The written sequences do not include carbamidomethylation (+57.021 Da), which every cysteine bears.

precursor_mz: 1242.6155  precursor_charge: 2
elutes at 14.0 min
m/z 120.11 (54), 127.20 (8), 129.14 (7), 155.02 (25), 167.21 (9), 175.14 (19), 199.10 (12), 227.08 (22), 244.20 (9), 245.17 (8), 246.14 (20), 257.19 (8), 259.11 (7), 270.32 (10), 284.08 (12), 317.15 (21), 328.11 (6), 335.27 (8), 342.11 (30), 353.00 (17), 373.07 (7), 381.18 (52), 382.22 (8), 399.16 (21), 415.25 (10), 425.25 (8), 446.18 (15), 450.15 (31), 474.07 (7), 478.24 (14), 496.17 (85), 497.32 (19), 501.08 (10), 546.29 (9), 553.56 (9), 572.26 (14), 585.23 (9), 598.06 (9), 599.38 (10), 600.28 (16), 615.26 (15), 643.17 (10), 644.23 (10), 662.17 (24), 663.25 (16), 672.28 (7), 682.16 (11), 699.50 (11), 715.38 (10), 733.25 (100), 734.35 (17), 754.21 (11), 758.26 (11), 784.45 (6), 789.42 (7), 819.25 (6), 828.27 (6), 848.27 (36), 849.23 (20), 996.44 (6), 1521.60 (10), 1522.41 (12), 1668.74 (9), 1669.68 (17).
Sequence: KGWEVVESDLYAM[Oxidation]NFNPIISR
Probability correct: 90%
Runners-up: n/a
Formula: C112H170N28O34S; Theoretical neutral mass: 2483.2155 Da; Mass error: +0.4 ppm; Share of listed intensity explained: 14%; Bonds covered: 5 of 20; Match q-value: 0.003; Neutral mass: 2483.216 Da
Peak labels:
120.11 imm(F)
175.14 y1
244.20 y2-H2O
501.08 b4
572.26 a5 or b10²⁺
585.23 y5
600.28 b5
699.50 y6 or b6
828.27 b7

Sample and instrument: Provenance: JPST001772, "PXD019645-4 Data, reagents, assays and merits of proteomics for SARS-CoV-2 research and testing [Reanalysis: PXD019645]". The protein sample was treated with trypsin for digestion. MS used: Orbitrap Fusion Lumos. Fragment tolerance: 0.5 m/z.